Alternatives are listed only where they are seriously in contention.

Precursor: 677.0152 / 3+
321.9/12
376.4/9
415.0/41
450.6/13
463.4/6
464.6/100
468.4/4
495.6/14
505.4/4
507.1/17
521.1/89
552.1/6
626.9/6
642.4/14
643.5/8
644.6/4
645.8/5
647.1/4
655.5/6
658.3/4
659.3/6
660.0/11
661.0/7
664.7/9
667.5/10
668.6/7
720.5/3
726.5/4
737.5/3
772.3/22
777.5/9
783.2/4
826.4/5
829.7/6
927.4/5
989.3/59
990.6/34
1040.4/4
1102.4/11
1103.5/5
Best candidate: (tmt)-AGFHWVIPDGEDTTVR (prob. 90%)
Mods: a TMT 6/10/11-plex tag on the N-terminus
Chemical formula: C89[13C]4H138N23[15N]O27
Precursor mass error: -1.5 ppm
Explained intensity: 65%
Bond coverage: 7 of 15
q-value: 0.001
Peak assignments:
ion	m/z
b4++	321.9
b5++	415.0
b6++	464.6
y9++	495.6
b3	505.4
b7++	521.1
b9++	626.9
b4	642.4
b4 iso1	643.5
b10++	655.5
b12++ or y7	777.5
b6	927.4
y9	989.3
b7	1040.4
y10	1102.4
y10 iso1	1103.5

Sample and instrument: Source organism: Mus musculus. The sample: strain: C2C12; material: myoblast cells; treatment: APEX-galectin-1 proximity labeling; extract: streptavidin enrichment of biotinylated proteins. Enzymatic digestion was performed using trypsin. The measurements used Orbitrap Fusion as the mass spectrometer and CID for fragmentation. Fragment tolerance: 0.5 m/z.